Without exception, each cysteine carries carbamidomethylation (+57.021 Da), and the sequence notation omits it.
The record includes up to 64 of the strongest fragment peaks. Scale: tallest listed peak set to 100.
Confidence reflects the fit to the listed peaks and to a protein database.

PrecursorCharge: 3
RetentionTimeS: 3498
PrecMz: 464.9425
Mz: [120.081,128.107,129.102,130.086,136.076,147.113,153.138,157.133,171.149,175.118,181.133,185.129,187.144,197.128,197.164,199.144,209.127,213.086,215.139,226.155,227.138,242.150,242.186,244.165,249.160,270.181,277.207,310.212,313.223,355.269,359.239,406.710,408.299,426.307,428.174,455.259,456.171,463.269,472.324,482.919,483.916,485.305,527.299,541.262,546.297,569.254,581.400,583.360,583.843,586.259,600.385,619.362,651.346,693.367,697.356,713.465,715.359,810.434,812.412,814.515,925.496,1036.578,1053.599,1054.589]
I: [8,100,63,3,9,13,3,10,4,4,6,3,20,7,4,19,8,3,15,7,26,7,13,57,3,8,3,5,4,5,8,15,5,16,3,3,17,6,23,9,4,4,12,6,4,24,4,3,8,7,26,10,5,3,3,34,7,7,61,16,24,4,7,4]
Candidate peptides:
1) (+42.01)-LAIKLPDDQIPK: 99%
Modifications: acetylation on the N-terminus | Calculated monoisotopic mass: 1391.8024 Da | Precursor error: +2.3 ppm | Explained intensity: 67% | Measured neutral mass: 1391.806 Da
Peaks accounted for: 128.11 is a1+ | 129.10 is y1-H2O+ | 130.09 is y1-NH3+ | 147.11 is y1+ | 157.13 is int(AI-CO) | 185.13 is int(AI) | 199.14 is a2+ | 209.13 is b2-H2O+ | 213.09 is int(PD) | 226.16 is y2-H2O+ | 227.14 is b2+ | 242.15 is int(QI) | 242.19 is int(IK) | 244.17 is y2+ | 313.22 is int(AIK) | 355.27 is int(IKL) | 406.71 is y7++ | 426.31 is int(AIKL) | 456.17 is int(PDDQ) | 485.31 is y4+ | 527.30 is y9++ | 569.25 is int(PDDQI) | 581.40 is b5+ | 583.84 is y10++ | 619.36 is y11++ | 697.36 is y6-H2O+ | 715.36 is y6+ | 812.41 is y7+ | 925.50 is y8+ | 1053.60 is y9+

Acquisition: The origin of the sample is Homo sapiens. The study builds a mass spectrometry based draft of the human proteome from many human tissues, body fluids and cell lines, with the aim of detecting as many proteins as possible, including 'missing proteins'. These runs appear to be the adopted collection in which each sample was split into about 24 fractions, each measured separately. Cleavage enzyme: trypsin. Which fragmentation method? HCD.